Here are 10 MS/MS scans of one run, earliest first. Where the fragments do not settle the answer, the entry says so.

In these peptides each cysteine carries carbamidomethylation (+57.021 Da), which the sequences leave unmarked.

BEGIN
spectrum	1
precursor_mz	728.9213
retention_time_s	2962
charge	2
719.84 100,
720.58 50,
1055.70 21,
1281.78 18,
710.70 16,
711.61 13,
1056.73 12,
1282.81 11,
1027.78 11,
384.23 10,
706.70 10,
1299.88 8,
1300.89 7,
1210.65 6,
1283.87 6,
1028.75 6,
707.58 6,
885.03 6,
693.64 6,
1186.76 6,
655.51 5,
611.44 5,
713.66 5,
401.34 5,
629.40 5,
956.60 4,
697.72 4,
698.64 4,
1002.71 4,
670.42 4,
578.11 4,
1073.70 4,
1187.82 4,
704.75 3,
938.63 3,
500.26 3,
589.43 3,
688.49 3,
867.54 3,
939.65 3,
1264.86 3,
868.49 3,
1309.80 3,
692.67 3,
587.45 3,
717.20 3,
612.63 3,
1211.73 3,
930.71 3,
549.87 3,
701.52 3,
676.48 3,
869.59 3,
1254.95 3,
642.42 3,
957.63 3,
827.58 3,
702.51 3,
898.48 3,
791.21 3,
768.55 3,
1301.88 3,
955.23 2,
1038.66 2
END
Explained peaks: 401.34 [y3+], 587.45 [y5+], 688.49 [y6+], 1002.71 [y9+], 1073.70 [y10+], 1186.76 [y11+], 1299.88 [y12+], 655.51 [b6+], 768.55 [b7+], 956.60 [b9+], 1055.70 [b10+], 1281.78 [b12+], 384.23 [y3-NH3+], 670.42 [y6-H2O+], 938.63 [b9-H2O+], 1038.66 [b10-NH3+], 1264.86 [b12-NH3+], 1027.78 [a10+], 719.84 [precursor-H2O++], 957.63 [b9+ isotope], 1056.73 [b10+ isotope], 1187.82 [y11+ isotope], 1300.89 [y12+ isotope]
Rank 1: RLLASNLTSVPER with an M+1 precursor [0.99]
Chemical formula: C62H110N20O20 | Theoretical neutral mass: 1454.8205 Da | Explained intensity: 51% | Source protein: Septation ring formation regulator EzrA (ezrA, A6QHQ1) | Organism: Staphylococcus aureus | Neutral mass: 1455.828 Da (M+1 peak)

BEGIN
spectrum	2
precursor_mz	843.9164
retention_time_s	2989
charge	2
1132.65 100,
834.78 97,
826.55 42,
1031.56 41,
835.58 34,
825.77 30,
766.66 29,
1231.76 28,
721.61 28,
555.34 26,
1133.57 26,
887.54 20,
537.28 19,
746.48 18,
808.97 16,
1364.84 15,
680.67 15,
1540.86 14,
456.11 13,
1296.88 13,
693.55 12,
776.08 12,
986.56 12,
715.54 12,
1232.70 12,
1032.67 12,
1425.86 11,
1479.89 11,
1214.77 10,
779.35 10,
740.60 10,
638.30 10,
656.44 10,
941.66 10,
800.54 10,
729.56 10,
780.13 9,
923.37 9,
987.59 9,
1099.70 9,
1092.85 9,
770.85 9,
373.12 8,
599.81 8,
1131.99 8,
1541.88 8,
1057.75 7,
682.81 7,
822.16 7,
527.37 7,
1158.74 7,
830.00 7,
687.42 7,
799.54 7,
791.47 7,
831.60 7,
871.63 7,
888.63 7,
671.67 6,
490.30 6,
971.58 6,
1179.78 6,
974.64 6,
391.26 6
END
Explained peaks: 391.26 [y3+], 490.30 [y4+], 746.48 [y6+], 974.64 [y8+], 1031.56 [y9+], 1132.65 [y10+], 1231.76 [y11+], 680.67 [y12++], 766.66 [y14++], 555.34 [b5+], 656.44 [b6+], 941.66 [b9+], 1296.88 [b12+], 1425.86 [b13+], 1540.86 [b14+], 1214.77 [y11-NH3+], 537.28 [b5-H2O+], 1179.78 [b11-H2O+], 527.37 [a5+], 834.78 [precursor-H2O++], 1032.67 [y9+ isotope], 1133.57 [y10+ isotope], 1232.70 [y11+ isotope], 1541.88 [b14+ isotope]
Rank 1: [Delta:H(2)C(2)]-EGDKVTGEVQQVEDK [0.75]
Neutral mass: 1685.818 Da

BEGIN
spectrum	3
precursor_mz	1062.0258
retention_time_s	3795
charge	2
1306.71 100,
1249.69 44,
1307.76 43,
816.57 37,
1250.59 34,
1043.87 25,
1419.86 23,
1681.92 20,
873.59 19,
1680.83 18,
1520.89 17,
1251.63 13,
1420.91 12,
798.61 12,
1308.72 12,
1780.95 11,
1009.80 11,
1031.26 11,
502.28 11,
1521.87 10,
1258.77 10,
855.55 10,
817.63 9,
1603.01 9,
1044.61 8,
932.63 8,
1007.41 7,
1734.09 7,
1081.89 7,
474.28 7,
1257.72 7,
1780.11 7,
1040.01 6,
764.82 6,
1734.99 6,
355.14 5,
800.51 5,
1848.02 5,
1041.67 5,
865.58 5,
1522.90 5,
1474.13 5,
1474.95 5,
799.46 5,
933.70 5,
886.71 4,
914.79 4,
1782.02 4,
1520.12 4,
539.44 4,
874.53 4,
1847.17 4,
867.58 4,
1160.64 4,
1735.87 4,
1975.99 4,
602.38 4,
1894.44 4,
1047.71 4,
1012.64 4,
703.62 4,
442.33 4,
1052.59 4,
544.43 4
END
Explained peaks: 865.58 [y7+], 1249.69 [y11+], 1306.71 [y12+], 1419.86 [y13+], 1520.89 [y14+], 1680.83 [y15+], 442.33 [b4+], 602.38 [b5+], 703.62 [b6+], 816.57 [b7+], 873.59 [b8+], 1041.67 [b10+], 1257.72 [b12+], 1603.01 [b15+], 1734.09 [b16+], 867.58 [b16++], 1847.17 [b17+], 1975.99 [b18+], 798.61 [b7-H2O+], 855.55 [b8-H2O+], 1052.59 [precursor-H2O++], 817.63 [b7+ isotope], 874.53 [b8+ isotope], 1250.59 [y11+ isotope], 1307.76 [y12+ isotope], 1420.91 [y13+ isotope], 1521.87 [y14+ isotope], 1681.92 [y15+ isotope], 1734.99 [b16+ isotope], 1848.02 [b17+ isotope]
Rank 1: TKIVCTIGPASESEEMIEK with an M+1 precursor [0.99]
Chemical formula: C89H152N22O33S2 | Theoretical neutral mass: 2121.0334 Da | Explained intensity: 67% | Source protein: Pyruvate kinase (pyk, Q99TG5) | Organism: Staphylococcus aureus | Neutral mass: 2122.037 Da (M+1 peak)

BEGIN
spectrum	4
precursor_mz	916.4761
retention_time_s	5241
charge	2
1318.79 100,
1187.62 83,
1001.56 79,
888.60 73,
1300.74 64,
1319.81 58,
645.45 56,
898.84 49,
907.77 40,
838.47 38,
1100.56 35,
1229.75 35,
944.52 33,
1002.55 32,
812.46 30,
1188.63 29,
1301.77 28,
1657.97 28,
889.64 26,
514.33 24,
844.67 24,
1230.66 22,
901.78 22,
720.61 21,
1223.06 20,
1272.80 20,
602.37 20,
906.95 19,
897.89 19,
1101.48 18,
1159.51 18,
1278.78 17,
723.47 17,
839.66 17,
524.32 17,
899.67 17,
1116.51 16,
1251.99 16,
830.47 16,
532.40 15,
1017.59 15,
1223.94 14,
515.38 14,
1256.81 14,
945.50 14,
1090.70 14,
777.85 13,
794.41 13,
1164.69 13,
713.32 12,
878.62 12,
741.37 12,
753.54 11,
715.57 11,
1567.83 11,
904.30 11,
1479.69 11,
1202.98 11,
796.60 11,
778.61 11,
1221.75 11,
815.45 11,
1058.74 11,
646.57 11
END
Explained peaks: 532.40 [y4+], 645.45 [y5+], 888.60 [y8+], 1017.59 [y9+], 1164.69 [y10+], 1221.75 [y11+], 1318.79 [y12+], 844.67 [y16++], 514.33 [b6+], 815.45 [b9+], 944.52 [b10+], 1001.56 [b11+], 1187.62 [b13+], 1300.74 [b14+], 1657.97 [b17+], 907.77 [precursor-H2O++], 646.57 [y5+ isotope], 889.64 [y8+ isotope], 945.50 [b10+ isotope], 1002.55 [b11+ isotope], 1188.63 [b13+ isotope], 1319.81 [y12+ isotope]
Rank 1: SGGGVRPGFEGGQ[Deamidated]LPLFR [0.90]
Chemical formula: C82H126N24O24 | Theoretical neutral mass: 1830.9377 Da | Precursor mass error: -0.0 ppm | Explained intensity: 52% | Source protein: Large ribosomal subunit protein uL15 (rplO, A6QJ73) | Organism: Staphylococcus aureus | Neutral mass: 1830.938 Da

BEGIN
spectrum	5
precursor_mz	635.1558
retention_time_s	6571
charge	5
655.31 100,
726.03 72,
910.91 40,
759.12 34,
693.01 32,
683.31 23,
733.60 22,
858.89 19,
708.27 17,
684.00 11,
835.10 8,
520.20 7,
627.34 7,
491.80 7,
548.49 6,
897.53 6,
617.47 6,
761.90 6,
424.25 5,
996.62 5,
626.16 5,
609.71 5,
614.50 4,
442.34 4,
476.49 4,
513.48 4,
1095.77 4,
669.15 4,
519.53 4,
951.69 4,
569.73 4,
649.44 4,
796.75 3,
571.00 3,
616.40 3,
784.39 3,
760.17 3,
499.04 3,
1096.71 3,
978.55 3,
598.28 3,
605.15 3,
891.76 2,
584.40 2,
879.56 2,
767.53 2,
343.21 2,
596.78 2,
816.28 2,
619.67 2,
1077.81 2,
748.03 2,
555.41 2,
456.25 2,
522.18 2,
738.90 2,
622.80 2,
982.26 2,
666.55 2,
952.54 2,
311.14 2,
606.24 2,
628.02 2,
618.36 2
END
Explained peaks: 684.00 [y11++], 655.31 [y16+++], 693.01 [y17+++], 726.03 [y18+++], 835.10 [y21+++], 858.89 [y22+++], 910.91 [y24+++], 343.21 [b4+], 442.34 [b5+], 598.28 [b7+], 784.39 [b9+], 897.53 [b10+], 996.62 [b11+], 1095.77 [b12+], 424.25 [b5-H2O+], 978.55 [b11-H2O+], 759.12 [y19+++ or y6+], 1096.71 [b12+ isotope]
Rank 1: AGITVGVADIVVLPDKQQILDEHEKLVDR with an M+1 precursor [0.98]
Chemical formula: C140H236N38O45 | Theoretical neutral mass: 3169.7347 Da | Explained intensity: 64% | Neutral mass: 3170.743 Da (M+1 peak)

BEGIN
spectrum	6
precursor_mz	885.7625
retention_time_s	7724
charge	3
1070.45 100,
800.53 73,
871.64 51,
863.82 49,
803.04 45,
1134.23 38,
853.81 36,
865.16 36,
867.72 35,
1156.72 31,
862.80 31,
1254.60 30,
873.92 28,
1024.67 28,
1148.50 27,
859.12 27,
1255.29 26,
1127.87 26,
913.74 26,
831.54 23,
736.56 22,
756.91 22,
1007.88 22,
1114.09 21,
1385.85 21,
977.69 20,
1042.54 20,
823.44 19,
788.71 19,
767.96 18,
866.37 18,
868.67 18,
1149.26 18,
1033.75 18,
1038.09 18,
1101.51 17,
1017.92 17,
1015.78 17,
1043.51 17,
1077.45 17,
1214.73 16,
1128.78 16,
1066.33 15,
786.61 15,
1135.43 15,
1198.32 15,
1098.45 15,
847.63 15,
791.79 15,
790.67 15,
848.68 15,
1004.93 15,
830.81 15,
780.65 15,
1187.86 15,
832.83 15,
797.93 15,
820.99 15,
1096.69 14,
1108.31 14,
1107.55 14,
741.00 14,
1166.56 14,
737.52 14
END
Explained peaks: 800.53 [y7+], 913.74 [y8+], 1042.54 [y9+], 1156.72 [y10+], 820.99 [y14++], 871.64 [b14++], 1134.23 [b19++], 1198.32 [b20++], 862.80 [b14-H2O++], 1024.67 [y17++ or y9-H2O+], 1043.51 [y9+ isotope]
Rank 1: VYNTEFEMQQDLNELGQNLQLK with an M+1 precursor [0.85]; or VYN[Deamidated]TEFEMQQDLNELGQNLQLK [0.05]
Chemical formula: C115H180N30O40S | Theoretical neutral mass: 2653.2694 Da | Explained intensity: 23% | Source protein: Uncharacterized protein (NWMN_1552, A0A0H3K8W7) | Organism: Staphylococcus aureus | Neutral mass: 2654.266 Da (M+1 peak)

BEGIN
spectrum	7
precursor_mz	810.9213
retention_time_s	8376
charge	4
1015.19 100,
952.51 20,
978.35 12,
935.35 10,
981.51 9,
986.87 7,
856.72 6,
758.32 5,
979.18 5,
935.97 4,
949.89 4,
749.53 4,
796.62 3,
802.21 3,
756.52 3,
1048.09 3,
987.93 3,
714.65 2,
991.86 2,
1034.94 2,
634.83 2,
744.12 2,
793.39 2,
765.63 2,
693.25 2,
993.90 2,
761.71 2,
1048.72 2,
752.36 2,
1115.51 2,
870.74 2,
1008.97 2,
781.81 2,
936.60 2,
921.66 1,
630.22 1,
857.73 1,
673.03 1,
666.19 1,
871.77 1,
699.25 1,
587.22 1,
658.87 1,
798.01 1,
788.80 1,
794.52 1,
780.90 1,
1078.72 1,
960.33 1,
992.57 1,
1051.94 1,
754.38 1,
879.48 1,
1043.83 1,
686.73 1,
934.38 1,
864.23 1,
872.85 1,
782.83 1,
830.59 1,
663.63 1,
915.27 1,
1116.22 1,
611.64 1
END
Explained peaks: none
Rank 1: not identified
Neutral mass: 3239.656 Da

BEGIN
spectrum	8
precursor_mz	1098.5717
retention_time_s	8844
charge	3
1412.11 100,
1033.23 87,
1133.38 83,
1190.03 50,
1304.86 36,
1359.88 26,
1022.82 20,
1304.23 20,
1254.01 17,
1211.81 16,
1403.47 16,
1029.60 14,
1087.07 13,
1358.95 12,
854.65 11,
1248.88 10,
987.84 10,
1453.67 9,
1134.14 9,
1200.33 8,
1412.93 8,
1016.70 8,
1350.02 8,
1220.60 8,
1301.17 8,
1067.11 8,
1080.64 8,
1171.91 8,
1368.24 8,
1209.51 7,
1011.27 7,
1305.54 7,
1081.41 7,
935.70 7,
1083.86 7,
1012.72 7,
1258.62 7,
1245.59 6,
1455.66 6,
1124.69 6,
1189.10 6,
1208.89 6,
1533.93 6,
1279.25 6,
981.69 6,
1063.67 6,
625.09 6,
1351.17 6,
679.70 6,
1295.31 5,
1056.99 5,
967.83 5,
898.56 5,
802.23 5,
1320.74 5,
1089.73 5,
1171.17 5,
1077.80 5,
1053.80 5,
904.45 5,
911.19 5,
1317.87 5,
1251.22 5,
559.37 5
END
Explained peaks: 981.69 [y8+], 1248.88 [y11+], 854.65 [y16++], 911.19 [y17++], 1033.23 [y19++], 1089.73 [y20++], 1133.38 [y21++], 1190.03 [y22++], 1254.01 [y23++], 1304.23 [y24++], 1368.24 [y25++], 1412.11 [y26++], 1022.82 [y29+++], 559.37 [b6+], 1029.60 [b10+], 1453.67 [b28++], 1016.70 [y29-H2O+++], 1211.81 [b12-H2O+], 1455.66 [b14-H2O+]
Rank 1: DLSGVSQTQISLPFISAGEN[Deamidated]GPLHLEVNLTR [0.75]
Neutral mass: 3292.693 Da

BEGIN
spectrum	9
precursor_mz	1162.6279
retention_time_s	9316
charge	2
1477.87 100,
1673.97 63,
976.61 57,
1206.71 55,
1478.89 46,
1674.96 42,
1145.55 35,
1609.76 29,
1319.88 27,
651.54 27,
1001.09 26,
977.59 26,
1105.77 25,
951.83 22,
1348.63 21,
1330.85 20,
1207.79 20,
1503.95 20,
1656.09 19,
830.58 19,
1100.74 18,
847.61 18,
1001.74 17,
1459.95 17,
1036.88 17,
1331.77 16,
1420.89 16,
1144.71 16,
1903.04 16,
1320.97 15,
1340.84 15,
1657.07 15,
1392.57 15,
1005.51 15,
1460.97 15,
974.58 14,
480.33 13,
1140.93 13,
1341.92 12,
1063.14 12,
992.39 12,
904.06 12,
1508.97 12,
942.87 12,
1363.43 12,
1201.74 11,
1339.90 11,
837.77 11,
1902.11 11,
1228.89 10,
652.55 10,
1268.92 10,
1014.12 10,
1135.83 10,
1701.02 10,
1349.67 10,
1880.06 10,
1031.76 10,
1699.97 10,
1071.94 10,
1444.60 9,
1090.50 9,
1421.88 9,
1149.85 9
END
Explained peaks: 976.61 [y8+], 1105.77 [y9+], 1206.71 [y10+], 1319.88 [y11+], 1420.89 [y12+], 1477.87 [y13+], 1673.97 [y15+], 837.77 [y15++], 1902.11 [y18+], 951.83 [y18++], 1001.09 [y19++], 1036.88 [y20++], 480.33 [b5+], 651.54 [b7+], 847.61 [b9+], 1508.97 [b15+], 830.58 [b9-NH3+], 1100.74 [b12-H2O+], 1201.74 [b13-H2O+], 1330.85 [b14-H2O+], 652.55 [b7+ isotope], 977.59 [y8+ isotope], 1207.79 [y10+ isotope], 1320.97 [y11+ isotope], 1421.88 [y12+ isotope], 1478.89 [y13+ isotope], 1674.96 [y15+ isotope]
Rank 1: [Delta:H(2)C(2)]-ILAVGGNPVGTLTECLEQSIVK [0.80]
Neutral mass: 2323.241 Da

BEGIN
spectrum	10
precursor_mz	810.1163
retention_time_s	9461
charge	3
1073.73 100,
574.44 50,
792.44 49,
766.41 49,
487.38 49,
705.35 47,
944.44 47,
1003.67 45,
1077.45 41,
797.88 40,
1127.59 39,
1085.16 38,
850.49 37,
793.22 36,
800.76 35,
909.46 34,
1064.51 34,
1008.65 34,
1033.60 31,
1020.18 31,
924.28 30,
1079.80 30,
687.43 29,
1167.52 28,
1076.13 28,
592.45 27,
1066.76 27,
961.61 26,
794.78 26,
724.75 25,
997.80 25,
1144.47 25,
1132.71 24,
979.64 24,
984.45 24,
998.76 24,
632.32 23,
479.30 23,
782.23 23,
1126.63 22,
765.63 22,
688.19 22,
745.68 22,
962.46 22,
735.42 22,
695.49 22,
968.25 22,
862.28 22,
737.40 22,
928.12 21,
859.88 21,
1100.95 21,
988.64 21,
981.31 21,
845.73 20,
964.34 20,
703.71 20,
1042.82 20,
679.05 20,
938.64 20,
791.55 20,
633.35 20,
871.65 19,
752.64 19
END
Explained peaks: 487.38 [y4+], 574.44 [y5+], 687.43 [y6+], 850.49 [y7+], 979.64 [y8+], 1066.76 [y9+], 1167.52 [y10+], 1073.73 [y20++], 479.30 [b5+], 592.45 [b6+], 705.35 [b7+], 1033.60 [b11+], 871.65 [b17++], 928.12 [b18++], 1085.16 [b21++], 1132.71 [b12+ or b22-H2O++]
Rank 1: [Delta:H(2)C(2)]-AGQPVLLGTVAVETSEYISNLLK [0.85]
Theoretical neutral mass: 2427.3261 Da | Precursor mass error: +0.4 ppm | Explained intensity: 31% | Source protein: Protein translocase subunit SecA 1 (secA1, A6QF62) | Organism: Staphylococcus aureus | Neutral mass: 2427.327 Da

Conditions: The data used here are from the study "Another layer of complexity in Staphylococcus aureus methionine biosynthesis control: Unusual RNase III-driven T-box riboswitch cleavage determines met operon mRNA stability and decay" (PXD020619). Sample origin: Staphylococcus aureus subsp. aureus str. Newman. The sample: strain: Newman; material: cells; medium: chemically defined medium without methionine; treatment: methionine addition after methionine deprivation; dose: 10 mM methionine; time: 240 min after methionine addition; method: Orbitrap Elite, label-free. Peptides were produced with trypsin as the protease. Tandem mass spectra were obtained by CID. Fragment masses are of low resolution, good to about 0.5 m/z.